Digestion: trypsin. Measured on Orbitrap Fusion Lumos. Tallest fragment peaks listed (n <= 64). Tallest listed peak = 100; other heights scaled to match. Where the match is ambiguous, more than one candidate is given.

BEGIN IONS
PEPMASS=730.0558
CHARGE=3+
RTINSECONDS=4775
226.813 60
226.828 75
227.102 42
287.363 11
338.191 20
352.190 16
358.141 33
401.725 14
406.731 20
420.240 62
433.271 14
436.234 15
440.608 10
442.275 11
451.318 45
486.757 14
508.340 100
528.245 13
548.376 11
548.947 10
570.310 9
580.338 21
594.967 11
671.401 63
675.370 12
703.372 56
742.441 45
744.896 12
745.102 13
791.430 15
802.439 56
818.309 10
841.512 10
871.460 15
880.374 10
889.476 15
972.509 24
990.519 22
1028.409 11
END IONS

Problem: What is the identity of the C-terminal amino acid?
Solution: The residue is lysine (K).

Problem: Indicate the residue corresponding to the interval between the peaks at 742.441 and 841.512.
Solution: The distance between the peaks is 99.071, which fits the residue mass of valine (V), 99.068.

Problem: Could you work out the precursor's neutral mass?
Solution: Evaluating 3 × (m/z − 1.00728) gives 2187.146 Da.

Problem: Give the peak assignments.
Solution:
227.10,PE internal
358.14,PEM internal
420.24,b1+
451.32,y1+
508.34,y2+
528.25,PEMVA internal
671.40,y3+
675.37,a3+
703.37,b3+
742.44,y4+
802.44,b4+
841.51,y5+
871.46,b5-H2O+
889.48,b5+
972.51,b6-H2O+
990.52,b6+

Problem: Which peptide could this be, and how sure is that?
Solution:
- (tmtpro)-DPWVSTPEMVAYGK(tmtpro) (confidence 0.99)

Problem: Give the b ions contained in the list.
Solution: b1, b3, b4, b5 and b6.

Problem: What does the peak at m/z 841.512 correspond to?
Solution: You are looking at y5+ at m/z 841.512, which corresponds to the last 5 residues (VAYGK), charge 1+.

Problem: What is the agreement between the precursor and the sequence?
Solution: The error is -3.4 ppm relative to the theoretical m/z of 730.0583.

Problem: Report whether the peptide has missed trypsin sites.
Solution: It has none.